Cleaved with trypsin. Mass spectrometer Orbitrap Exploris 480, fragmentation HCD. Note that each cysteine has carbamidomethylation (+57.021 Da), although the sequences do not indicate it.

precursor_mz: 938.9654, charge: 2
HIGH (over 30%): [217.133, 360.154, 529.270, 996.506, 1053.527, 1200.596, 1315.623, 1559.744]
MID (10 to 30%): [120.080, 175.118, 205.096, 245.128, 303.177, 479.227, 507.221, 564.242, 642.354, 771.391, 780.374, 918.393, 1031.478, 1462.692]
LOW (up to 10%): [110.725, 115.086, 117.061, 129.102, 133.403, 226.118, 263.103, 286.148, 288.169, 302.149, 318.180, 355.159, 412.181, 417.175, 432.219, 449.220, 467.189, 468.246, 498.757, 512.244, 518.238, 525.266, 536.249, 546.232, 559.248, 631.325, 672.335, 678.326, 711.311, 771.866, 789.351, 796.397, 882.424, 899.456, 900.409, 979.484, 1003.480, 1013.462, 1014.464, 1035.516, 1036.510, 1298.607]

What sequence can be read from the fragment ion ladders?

The 2+ precursor at m/z 938.9654 corresponds to a neutral mass of 1875.916 Da.

y ions read from the C-terminal end; the starting point is water plus a proton (19.018):
y1 175.118: +156.100 = R
y2 303.177: +128.059 = Q
y3 432.219: +129.042 = E
y4 529.270: +97.051 = P
y5 642.354: +113.084 = L/I
y6 771.391: +129.037 = E
y7 899.456: +128.065 = Q
y8 996.506: +97.050 = P
y9 1053.527: +57.021 = G
y10 1200.596: +147.069 = F
y11 1315.623: +115.027 = D
y12 1462.692: +147.069 = F
y13 1559.744: +97.052 = P
Last y ion to MH+: 317.18 = an open gap

In the b series, reading runs from the N-terminus and begins at a proton (1.007):
b2 205.096: +204.089 = maybe F + G; order not shown
b3 318.180: +113.084 = L/I

Sequence with mass gaps: [204.089]LPFDFGPQELPEQR. Any L could be I.

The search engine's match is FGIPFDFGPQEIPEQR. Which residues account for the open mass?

Gap 204.089 -> FG (204.090)
Total: 1875.916 Da calculated, 1875.916 Da from the precursor.

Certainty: very strong
Interpreted peaks: 175.118: y1, 303.177: y2, 432.219: y3, 529.270: y4, 642.354: y5, 771.391: y6, 899.456: y7, 996.506: y8, 498.757: y8++, 1053.527: y9, 1200.596: y10, 1315.623: y11, 1462.692: y12, 1559.744: y13, 780.374: y13++, 205.096: b2, 318.180: b3, 286.148: y2-NH3, 512.244: y4-NH3, 882.424: y7-NH3, 979.484: y8-NH3, 1035.516: y9-H2O, 1036.510: y9-NH3, 1298.607: y11-NH3, 771.866: y13-NH3++, 217.133: PF-CO internal, 226.118: PQ internal, 245.128: PF internal, 263.103: FD internal, 302.149: FGP internal, 355.159: PQE internal, 360.154: PFD internal, 412.181: GPQE internal, 417.175: DFGP internal, 467.189: FDFG internal, 468.246: PQEI internal, 507.221: PFDF internal, 564.242: PFDFG internal, 120.080: immonium F